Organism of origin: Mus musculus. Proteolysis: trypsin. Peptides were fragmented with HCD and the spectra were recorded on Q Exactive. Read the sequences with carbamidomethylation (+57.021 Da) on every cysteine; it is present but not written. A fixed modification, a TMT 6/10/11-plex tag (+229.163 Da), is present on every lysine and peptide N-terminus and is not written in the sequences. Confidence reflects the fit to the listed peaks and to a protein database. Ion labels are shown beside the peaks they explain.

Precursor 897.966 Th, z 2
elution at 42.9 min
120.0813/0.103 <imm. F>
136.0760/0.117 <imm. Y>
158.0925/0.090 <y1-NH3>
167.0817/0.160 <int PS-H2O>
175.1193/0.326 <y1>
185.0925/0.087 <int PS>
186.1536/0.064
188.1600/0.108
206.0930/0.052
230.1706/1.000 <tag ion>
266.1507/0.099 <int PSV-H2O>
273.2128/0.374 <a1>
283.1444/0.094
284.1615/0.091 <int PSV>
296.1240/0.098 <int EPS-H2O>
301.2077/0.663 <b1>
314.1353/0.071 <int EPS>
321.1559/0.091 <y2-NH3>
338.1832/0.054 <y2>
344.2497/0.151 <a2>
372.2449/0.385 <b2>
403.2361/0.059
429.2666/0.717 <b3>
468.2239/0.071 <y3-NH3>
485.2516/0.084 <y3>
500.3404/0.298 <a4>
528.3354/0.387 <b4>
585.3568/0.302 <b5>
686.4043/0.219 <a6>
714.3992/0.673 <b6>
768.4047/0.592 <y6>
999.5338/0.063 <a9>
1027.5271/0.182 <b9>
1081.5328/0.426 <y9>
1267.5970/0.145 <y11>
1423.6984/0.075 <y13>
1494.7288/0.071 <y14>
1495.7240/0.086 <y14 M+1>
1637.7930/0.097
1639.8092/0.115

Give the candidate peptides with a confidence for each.
AAGVGEPSEPSVFYR
Confidence: very high, 99%